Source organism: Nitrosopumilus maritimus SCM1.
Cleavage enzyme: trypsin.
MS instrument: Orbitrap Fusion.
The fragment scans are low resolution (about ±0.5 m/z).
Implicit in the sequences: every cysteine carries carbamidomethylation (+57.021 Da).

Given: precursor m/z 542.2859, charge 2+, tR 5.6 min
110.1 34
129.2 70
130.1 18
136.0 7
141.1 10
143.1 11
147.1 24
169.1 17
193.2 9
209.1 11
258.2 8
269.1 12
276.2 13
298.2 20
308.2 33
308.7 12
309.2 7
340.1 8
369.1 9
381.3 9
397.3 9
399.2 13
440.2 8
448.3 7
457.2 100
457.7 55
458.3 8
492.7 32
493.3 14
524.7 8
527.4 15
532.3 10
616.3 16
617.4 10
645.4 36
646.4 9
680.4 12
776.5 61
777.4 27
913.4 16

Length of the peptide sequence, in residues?
9 amino acid residues.

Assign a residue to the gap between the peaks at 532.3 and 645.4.
The gap amounts to 113.1; the matching residue is leucine or isoleucine (L/I) at residue mass 113.1.

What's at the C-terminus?
That is lysine (K).

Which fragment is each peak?
110.1 Imm-H | 129.2 y1-H2O | 143.1 a2 | 147.1 y1 | 258.2 y2-H2O | 276.2 y2 | 308.2 b3 | 448.3 y7-H2O^2+ | 457.2 y7^2+ | 492.7 y8^2+ | 532.3 y4 | 645.4 y5 | 646.4 y5 M+1 | 680.4 b6 | 776.5 y6 | 777.4 y6 M+1 | 913.4 y7

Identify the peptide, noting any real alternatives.
1) VAHMLQQEK - 99%

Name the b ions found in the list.
b3 and b6.

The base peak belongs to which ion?
The annotation at m/z 457.2 is y7^2+, which stands for the last 7 residues (HMLQQEK), charge 2+.

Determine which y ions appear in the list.
y1, y2, y4, y5, y6, y7 and y8.